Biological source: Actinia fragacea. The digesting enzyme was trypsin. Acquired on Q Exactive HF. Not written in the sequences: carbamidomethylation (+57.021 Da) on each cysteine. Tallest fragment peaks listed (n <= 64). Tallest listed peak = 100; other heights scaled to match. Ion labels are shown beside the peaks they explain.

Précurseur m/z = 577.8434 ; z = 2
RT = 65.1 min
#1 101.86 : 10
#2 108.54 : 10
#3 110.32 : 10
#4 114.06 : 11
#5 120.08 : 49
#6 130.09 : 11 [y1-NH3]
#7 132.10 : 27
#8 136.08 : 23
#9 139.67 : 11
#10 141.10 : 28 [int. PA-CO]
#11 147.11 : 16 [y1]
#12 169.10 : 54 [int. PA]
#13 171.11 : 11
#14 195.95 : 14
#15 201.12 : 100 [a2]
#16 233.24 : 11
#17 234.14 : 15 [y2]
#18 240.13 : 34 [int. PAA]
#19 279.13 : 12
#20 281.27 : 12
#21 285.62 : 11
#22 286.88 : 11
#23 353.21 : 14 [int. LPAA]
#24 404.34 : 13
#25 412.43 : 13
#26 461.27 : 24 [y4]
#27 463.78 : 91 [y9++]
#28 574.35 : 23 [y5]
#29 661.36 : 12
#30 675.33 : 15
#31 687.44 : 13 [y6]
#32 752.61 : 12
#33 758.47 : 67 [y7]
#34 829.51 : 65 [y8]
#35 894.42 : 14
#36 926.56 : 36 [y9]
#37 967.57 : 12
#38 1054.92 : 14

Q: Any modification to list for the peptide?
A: Negative.

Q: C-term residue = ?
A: K, that is, lysine.

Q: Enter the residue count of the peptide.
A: 11 residues.

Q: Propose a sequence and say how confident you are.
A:
- DLPAAILNLSK (99%)

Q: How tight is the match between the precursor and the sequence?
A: m/z calculated: 577.8426. Resulting error: +1.4 ppm.

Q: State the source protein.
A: Uncharacterized protein LOC116290565 (LOC116290565, A0A6P8HLJ6, Actinia tenebrosa), residues 288 to 298.

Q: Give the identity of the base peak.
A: At m/z 201.12 the ion is a2, which denotes the first 2 residues (DL), charge 1+, minus CO.

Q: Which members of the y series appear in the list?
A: y1, y2, y4, y5, y6, y7, y8 and y9.